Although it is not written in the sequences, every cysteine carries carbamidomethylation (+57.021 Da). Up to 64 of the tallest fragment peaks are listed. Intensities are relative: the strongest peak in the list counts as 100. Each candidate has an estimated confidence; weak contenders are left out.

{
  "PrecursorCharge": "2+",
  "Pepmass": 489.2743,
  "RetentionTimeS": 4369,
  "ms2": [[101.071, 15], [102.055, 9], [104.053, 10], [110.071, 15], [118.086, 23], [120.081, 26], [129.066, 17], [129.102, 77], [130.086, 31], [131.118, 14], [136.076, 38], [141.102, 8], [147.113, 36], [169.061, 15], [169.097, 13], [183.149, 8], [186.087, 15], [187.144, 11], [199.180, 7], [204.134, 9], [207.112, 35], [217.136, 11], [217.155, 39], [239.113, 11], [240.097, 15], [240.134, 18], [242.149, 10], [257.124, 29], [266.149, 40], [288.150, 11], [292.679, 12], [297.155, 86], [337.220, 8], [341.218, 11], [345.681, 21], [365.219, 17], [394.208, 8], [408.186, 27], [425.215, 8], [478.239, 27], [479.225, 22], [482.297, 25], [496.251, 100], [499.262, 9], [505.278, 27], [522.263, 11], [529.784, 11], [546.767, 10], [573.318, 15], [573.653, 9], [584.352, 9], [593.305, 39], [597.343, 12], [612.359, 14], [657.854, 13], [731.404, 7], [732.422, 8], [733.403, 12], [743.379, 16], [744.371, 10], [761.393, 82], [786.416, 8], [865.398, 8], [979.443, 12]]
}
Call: QQPAAPPAVV (prob. 99%)
Modified residues: none | Precursor error: -0.1 ppm | Cleavages seen: 6 of 9 | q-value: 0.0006 | Protein: Myelin-associated oligodendrocyte basic protein (MOBP, Q13875) | Location: 82-91 | Protein's organism: Homo sapiens | Measured neutral mass: 976.534 Da | Peptide ends: one end was not made by the enzyme | Order taken from the database: P3-A4, P7-A8
Peak assignments:
* 118.09 = y1
* 217.16 = y2
* 482.30 = y5
* 257.12 = b2
* 425.22 = b4
* 496.25 = b5
* 593.31 = b6
* 761.39 = b8
* 239.11 = b2-H2O
* 240.10 = b2-NH3
* 408.19 = b4-NH3
* 478.24 = b5-H2O
* 479.23 = b5-NH3
* 743.38 = b8-H2O
* 744.37 = b8-NH3
* 101.07 = a1
* 733.40 = a8
* 240.13 = internal PAA
* 266.15 = internal APP
* 297.16 = internal QPA
* 365.22 = internal PPAV
* 505.28 = internal PAAPPA

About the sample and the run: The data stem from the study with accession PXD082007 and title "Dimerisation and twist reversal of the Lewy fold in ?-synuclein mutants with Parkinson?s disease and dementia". Sampled organism(s): Homo sapiens. Sample conditions: material: brain; extract: sarkosyl-insoluble fraction; method: label-free LC-MS/MS, Q Exactive Plus. The sample was digested using trypsin. For these spectra the fragmentation method was HCD.